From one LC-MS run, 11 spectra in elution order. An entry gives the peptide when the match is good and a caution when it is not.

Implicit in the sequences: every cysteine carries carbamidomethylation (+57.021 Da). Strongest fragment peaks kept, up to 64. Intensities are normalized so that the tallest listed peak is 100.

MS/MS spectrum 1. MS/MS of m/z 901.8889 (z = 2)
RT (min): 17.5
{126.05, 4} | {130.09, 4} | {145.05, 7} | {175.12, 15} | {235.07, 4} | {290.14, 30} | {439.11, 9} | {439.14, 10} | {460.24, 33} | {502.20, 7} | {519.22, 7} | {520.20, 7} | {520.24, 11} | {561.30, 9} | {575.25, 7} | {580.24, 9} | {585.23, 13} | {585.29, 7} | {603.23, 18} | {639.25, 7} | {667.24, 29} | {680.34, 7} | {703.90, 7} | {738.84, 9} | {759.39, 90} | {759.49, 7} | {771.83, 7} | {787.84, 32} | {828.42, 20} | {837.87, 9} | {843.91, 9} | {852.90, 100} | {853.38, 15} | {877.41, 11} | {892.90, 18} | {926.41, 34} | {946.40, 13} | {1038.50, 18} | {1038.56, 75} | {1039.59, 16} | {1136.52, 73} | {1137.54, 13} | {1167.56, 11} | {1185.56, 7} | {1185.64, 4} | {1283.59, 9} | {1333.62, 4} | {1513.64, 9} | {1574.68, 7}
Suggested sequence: DLGSM(ox)M(ox)PLS(ph)PTTAVDR, almost certain
PTMs: oxidation on M5, oxidation on M6 and phosphorylation on S9
Monoisotopic mass: 1801.7628 Da
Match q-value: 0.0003
Precursor neutral mass: 1801.763 Da
Ions assigned:
175.12,y1
290.14,y2
502.20,b5-H2O
520.24,y9(2+)
561.30,y5
667.24,b6
738.84,y14-H3PO4(2+)
759.39,y7
787.84,y14(2+)
828.42,y8-H3PO4
852.90,p-H3PO4(2+)
892.90,p-H2O(2+)
926.41,y8
946.40,b9-H3PO4
1038.56,y10-H3PO4
1136.52,y10
1283.59,y11
1513.64,b14
1574.68,y14

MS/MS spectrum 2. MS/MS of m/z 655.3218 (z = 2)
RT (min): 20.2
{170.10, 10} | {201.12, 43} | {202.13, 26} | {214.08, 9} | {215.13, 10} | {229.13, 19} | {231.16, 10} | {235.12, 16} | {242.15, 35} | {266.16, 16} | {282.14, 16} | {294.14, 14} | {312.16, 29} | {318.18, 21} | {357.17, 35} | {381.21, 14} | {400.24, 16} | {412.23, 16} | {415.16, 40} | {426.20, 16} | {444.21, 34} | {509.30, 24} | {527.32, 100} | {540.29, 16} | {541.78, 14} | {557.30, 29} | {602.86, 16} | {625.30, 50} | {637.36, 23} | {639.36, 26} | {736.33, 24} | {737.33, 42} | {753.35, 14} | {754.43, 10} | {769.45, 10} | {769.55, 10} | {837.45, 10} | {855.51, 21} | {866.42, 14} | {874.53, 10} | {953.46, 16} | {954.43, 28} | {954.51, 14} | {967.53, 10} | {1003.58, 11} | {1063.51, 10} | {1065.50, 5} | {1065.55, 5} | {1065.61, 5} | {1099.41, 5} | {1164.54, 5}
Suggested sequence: DLQSLQPLST(ph)K, about even; DLQSLQPLS(ph)TK, less likely
Precursor neutral mass: 1308.629 Da
Ions assigned under the best match:
201.12,a2
242.15,int LQ
357.17,b3
415.16,y3
426.20,b4-H2O
444.21,b4
527.32,y5-H3PO4
557.30,b5
625.30,y5
736.33,y6-NH3
753.35,y6
866.42,y7
953.46,y8
1063.51,y9-H2O
1065.55,b10-H3PO4

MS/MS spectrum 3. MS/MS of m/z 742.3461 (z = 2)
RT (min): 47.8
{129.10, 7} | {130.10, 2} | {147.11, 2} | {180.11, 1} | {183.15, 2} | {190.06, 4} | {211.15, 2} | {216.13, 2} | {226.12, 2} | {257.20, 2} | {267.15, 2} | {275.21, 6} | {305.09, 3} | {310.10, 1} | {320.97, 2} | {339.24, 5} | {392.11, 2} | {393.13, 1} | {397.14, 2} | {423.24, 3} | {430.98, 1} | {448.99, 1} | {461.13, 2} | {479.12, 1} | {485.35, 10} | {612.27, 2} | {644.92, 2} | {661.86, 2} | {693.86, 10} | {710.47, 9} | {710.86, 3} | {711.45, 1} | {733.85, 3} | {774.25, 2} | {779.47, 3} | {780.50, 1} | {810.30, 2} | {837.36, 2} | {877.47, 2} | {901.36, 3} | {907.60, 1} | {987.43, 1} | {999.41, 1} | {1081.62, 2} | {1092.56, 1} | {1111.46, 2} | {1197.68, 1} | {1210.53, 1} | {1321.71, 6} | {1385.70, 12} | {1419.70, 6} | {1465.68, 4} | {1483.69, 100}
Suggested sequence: (ac)-M(ox)DSSKS(ph)PQPLKK, highly likely
PTMs: acetylation on the N-terminus, oxidation on M1 and phosphorylation on S6
Monoisotopic mass: 1482.6789 Da
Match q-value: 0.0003
Precursor neutral mass: 1482.678 Da
Ions assigned:
129.10,y1-H2O
147.11,y1
190.06,b1
275.21,y2
305.09,b2
339.24,int PLK
392.11,b3
461.13,b4-H2O
485.35,y4
710.47,y6
733.85,p-NH3(2+)
774.25,b6
779.47,y7-H3PO4
877.47,y7
901.36,b8-H3PO4
907.60,y8-H3PO4
1081.62,y10-H3PO4

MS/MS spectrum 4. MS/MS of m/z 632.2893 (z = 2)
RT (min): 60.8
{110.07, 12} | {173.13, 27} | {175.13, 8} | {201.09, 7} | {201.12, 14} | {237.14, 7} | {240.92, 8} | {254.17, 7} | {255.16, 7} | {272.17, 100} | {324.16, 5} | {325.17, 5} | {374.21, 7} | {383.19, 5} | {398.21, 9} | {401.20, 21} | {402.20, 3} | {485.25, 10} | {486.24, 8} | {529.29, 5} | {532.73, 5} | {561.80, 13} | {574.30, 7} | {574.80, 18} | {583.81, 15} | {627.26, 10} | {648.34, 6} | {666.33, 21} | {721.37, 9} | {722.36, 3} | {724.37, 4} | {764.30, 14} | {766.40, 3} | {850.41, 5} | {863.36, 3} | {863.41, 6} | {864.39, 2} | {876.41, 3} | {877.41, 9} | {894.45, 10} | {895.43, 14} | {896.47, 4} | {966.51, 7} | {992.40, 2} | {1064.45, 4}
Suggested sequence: SLAEVHSTS(ph)PR, highly likely
PTMs: phosphorylation on S9
Monoisotopic mass: 1262.5656 Da
Precursor neutral mass: 1262.564 Da
Ions assigned:
110.07,H immonium
173.13,a2
201.09,int AE
201.12,b2
237.14,int VH
272.17,y2
383.19,b4-H2O
401.20,b4
627.26,y5
666.33,y6-H3PO4
724.37,b7
764.30,y6
894.45,b9-H3PO4
992.40,b9

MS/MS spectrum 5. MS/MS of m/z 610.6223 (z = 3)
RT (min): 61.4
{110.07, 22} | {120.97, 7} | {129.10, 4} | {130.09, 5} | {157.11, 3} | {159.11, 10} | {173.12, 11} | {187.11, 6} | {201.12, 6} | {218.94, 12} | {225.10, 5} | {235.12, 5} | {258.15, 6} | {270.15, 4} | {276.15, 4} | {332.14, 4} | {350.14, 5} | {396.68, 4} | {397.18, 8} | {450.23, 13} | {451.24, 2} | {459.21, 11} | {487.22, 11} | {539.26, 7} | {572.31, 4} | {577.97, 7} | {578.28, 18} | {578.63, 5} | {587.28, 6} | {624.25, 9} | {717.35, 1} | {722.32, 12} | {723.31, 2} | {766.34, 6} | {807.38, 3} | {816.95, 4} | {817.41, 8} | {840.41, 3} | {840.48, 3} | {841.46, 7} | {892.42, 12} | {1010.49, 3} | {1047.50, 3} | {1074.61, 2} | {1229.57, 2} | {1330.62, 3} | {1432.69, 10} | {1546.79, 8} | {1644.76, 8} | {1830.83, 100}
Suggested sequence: VSLSVERS(ph)PHAHSSEK, highly likely
PTMs: phosphorylation on S8
Monoisotopic mass: 1828.8469 Da
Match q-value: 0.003
Precursor neutral mass: 1828.845 Da
Ions assigned:
110.07,H immonium
129.10,y1-H2O
130.09,y1-NH3
159.11,a2
187.11,b2
258.15,y2-H2O
276.15,y2
450.23,y4
577.97,p-H3PO4(3+)
587.28,y5
722.32,y12(2+)
892.42,y8
1432.69,y13-H3PO4

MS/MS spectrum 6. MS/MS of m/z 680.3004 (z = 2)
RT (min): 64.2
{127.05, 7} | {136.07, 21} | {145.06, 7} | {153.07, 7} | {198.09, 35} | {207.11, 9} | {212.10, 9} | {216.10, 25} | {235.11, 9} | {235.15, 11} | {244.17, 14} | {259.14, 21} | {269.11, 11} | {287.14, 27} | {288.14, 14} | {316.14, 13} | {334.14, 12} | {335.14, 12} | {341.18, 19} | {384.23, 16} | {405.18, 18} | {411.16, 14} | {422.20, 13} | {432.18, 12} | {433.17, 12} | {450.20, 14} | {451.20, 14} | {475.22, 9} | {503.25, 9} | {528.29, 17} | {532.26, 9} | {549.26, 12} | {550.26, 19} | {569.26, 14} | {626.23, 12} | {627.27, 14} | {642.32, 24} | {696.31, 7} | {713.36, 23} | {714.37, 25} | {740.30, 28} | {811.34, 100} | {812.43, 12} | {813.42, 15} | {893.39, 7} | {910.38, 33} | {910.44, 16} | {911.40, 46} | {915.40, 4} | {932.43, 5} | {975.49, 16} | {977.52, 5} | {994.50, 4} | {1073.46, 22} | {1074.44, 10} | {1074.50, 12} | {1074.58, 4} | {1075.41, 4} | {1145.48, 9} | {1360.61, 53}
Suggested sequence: GSAAYVANGSAS(ph)PK, almost certain
PTMs: phosphorylation on S12
Monoisotopic mass: 1358.5868 Da
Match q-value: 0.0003
Precursor neutral mass: 1358.586 Da
Ions assigned:
127.05,b2-H2O
136.07,Y immonium
145.06,b2
198.09,b3-H2O
207.11,int AY-CO
216.10,b3
235.11,int AY
244.17,y2
259.14,a4
287.14,b4
384.23,y4-H3PO4
411.16,y3
422.20,a5
432.18,b5-H2O
450.20,b5
549.26,b6
642.32,y7-H3PO4
713.36,y8-H3PO4
740.30,y7
811.34,y8
812.43,y9-H3PO4
893.39,y9-NH3
932.43,b11-NH3
975.49,y10-H3PO4
1073.46,y10

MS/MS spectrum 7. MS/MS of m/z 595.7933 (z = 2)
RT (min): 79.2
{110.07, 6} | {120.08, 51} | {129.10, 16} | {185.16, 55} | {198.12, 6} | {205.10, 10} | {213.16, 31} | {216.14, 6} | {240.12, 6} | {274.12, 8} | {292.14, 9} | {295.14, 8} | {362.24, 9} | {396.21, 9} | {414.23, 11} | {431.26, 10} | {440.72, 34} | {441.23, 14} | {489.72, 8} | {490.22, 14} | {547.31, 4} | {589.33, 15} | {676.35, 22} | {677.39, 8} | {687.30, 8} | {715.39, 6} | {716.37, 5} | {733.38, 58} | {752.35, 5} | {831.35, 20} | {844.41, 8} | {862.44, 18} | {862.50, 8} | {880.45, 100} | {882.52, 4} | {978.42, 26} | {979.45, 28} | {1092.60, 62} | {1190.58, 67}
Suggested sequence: LVFGSSAS(ph)SKK, more likely than not; LVFGSS(ph)ASSKK, less likely; LVFGSSASS(ph)KK, less likely
Precursor neutral mass: 1189.572 Da
Ions assigned under the best match:
120.08,F immonium
185.16,a2
205.10,int FG
213.16,b2
362.24,y3
431.26,y4-H3PO4
440.72,y9-H3PO4(2+)
489.72,y9(2+)
589.33,y6-H3PO4
676.35,y7-H3PO4
687.30,y6
733.38,y8-H3PO4
831.35,y8
880.45,y9-H3PO4
978.42,y9

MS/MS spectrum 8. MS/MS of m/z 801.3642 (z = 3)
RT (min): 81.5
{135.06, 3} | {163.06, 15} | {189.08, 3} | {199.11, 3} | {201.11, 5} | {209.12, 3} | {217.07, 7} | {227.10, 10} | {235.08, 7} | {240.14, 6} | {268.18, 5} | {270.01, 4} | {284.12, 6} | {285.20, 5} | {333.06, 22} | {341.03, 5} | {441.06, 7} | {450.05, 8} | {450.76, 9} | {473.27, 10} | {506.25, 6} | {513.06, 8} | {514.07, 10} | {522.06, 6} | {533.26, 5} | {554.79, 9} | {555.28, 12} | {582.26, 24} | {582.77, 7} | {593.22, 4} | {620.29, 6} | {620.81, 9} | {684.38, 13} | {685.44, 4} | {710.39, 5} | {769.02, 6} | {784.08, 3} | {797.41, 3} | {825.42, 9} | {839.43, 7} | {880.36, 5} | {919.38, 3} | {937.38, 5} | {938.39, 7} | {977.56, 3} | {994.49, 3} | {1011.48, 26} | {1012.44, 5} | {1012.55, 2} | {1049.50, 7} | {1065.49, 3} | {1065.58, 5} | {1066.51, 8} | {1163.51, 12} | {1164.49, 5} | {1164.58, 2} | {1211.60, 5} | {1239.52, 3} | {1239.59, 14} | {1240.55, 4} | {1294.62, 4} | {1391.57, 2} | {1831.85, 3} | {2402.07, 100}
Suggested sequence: KRPAQEDGEPMPEGPET(ph)PTQK, highly likely
PTMs: phosphorylation on T17
Monoisotopic mass: 2401.0621 Da
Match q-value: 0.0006
Precursor neutral mass: 2401.071 Da
Ions assigned:
268.18,b2-NH3
285.20,b2
473.27,y4
506.25,b9(2+)
533.26,y10-H3PO4(2+)
582.26,y10(2+)
620.29,b11(2+)
710.39,b6
825.42,b7
839.43,y8-H3PO4
919.38,y8-H2O
1011.48,b9
1163.51,y10
1239.59,b11
1391.57,y12
1831.85,b17-H3PO4
2402.07,p

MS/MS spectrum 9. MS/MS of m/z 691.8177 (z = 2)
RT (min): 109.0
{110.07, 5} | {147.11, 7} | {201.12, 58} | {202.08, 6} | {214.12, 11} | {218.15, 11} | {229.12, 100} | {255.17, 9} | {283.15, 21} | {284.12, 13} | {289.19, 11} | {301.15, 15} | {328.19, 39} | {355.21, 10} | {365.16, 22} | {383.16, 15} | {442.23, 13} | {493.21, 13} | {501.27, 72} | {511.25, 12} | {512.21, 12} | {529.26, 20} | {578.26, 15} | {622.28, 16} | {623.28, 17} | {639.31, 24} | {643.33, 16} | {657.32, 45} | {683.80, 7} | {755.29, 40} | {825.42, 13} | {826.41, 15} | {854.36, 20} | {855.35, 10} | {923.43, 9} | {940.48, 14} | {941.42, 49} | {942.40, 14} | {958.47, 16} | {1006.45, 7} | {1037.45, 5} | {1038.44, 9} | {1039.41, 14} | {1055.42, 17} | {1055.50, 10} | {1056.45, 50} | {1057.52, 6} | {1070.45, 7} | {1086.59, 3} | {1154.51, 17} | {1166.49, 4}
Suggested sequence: DLVNSVSS(ph)PDAAK, more likely than not; DLVNSVS(ph)SPDAAK, less likely
Precursor neutral mass: 1381.621 Da
Ions assigned under the best match:
147.11,y1
201.12,a2
202.08,int NS
214.12,int VN
218.15,y2
229.12,b2
284.12,int PDA
289.19,y3
328.19,b3
442.23,b4
501.27,y5
511.25,b5-H2O
529.26,b5
657.32,y7-H3PO4
755.29,y7
854.36,y8
941.42,y9
1055.42,y10
1154.51,y11

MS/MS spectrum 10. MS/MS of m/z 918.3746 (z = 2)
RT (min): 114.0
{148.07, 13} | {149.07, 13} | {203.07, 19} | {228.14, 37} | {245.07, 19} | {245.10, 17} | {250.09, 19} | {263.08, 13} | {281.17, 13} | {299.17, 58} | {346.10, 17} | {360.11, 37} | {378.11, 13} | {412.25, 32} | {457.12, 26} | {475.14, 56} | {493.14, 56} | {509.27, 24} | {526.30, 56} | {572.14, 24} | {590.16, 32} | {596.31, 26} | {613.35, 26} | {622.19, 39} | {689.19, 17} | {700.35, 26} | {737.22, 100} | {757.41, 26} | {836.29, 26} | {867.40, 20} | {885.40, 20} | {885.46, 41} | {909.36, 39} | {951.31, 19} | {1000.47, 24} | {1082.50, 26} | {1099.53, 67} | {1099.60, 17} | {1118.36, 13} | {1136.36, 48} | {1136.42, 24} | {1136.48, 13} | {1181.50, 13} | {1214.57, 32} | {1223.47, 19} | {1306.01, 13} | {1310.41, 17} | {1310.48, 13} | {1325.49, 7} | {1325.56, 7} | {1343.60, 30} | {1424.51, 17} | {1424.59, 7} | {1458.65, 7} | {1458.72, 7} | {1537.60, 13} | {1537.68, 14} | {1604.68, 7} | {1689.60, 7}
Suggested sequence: LNALNSSGGADVDEDDDE, almost certain
PTMs: none
Monoisotopic mass: 1834.7341 Da
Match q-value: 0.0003
Precursor neutral mass: 1834.735 Da
Ions assigned:
245.07,y2-H2O
299.17,b3
360.11,y3-H2O
378.11,y3
412.25,b4
475.14,y4-H2O
493.14,y4
509.27,b5-NH3
526.30,b5
596.31,b6-NH3
622.19,y5
700.35,b7
737.22,y6
836.29,y7
885.46,b10
909.36,p-H2O(2+)
951.31,y8
1000.47,b11
1082.50,b12-NH3
1099.53,b12
1118.36,y11-H2O
1214.57,b13
1343.60,b14
1424.51,y14
1458.65,b15
1537.60,y15

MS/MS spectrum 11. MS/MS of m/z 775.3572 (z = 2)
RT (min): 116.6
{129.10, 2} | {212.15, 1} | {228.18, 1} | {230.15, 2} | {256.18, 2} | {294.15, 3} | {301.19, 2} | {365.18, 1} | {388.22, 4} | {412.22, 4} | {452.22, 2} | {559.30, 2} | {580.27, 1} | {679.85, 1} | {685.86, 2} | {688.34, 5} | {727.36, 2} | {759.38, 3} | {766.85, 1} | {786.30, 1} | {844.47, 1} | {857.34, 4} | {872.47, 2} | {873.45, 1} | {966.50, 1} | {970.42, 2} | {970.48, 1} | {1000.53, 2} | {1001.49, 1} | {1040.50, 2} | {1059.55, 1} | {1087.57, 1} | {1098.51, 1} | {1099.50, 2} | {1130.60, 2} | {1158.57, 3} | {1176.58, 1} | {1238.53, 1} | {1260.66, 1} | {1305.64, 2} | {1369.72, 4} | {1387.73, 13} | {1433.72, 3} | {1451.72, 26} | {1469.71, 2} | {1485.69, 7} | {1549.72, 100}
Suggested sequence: RVSS(ph)FEALQSAM(ox)K, about even; RVS(ph)SFEALQSAM(ox)K, about even
Precursor neutral mass: 1548.700 Da
Ions assigned under the best match:
228.18,a2
230.15,y2-CH4SO
256.18,b2
294.15,y2
301.19,y3-CH4SO
365.18,y3
412.22,b4-H3PO4
452.22,y4
559.30,b5-H3PO4
580.27,y5
688.34,b6-H3PO4
759.38,b7-H3PO4
766.85,p-NH3(2+)
857.34,b7
872.47,b8-H3PO4
970.42,b8
1000.53,b9-H3PO4
1040.50,y9
1087.57,b10-H3PO4
1098.51,b9
1158.57,b11-H3PO4
1238.53,b11-H2O
1305.64,b12-H3PO4

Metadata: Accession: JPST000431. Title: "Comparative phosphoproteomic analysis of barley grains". The study asks how abscisic acid signalling through protein phosphorylation changes during after-ripening, when barley seed dormancy is lost. Phosphoproteomes of embryos from barley grains were compared. Conditions of this sample: organism: Hordeum vulgare; material: seed embryo; extract: phosphopeptide enrichment (HAMMOC). Proteolysis was carried out with trypsin. MS/MS acquired on TripleTOF 5600.